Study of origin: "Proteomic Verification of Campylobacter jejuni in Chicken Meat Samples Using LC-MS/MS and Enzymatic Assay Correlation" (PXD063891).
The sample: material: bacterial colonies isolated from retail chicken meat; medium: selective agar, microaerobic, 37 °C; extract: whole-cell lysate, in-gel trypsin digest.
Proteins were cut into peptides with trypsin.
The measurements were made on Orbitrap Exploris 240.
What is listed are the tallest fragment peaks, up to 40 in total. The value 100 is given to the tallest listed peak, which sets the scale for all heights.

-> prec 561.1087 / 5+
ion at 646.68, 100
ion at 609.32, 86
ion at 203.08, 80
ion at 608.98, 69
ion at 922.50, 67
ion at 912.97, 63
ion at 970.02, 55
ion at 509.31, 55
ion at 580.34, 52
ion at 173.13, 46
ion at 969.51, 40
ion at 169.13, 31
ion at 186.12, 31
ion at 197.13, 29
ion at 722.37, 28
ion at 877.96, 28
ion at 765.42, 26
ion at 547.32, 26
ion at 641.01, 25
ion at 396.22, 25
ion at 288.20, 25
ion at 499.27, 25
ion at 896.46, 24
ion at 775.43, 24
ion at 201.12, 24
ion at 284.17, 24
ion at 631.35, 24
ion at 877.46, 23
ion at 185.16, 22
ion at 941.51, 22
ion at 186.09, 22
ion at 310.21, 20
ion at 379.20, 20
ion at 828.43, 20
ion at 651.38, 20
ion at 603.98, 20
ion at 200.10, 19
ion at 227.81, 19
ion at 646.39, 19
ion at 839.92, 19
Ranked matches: {"QAPVLAANVLAALRGETEFKQYFHK": "98%"}
Molecular formula: C129H201N35O35
Precursor error: +1.7 ppm
Cleavages seen: 12 of 24
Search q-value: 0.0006
Measured neutral mass: 2800.507 Da
Order not shown by the fragments: Q1-A2, P3-V4, A12-E18, F19-K20, Q21-F23, H24-K25
Peak identities: 169.13 = internal-PV-CO; 186.09 = internal-AN; 197.13 = internal-PV; 200.10 = b2; 284.17 = y2; 310.21 = internal-PVL; 379.20 = b4-NH3; 396.22 = b4; 499.27 = y7^2+; 509.31 = b5; 580.34 = b6; 608.98 = y15^3+; 609.32 = y15^3+ 13C; 646.68 = y16^3+; 651.38 = b7; 722.37 = y5; 765.42 = b8; 877.46 = y14^2+; 877.96 = y14^2+ 13C; 912.97 = y15^2+; 969.51 = y16^2+; 970.02 = y16^2+ 13C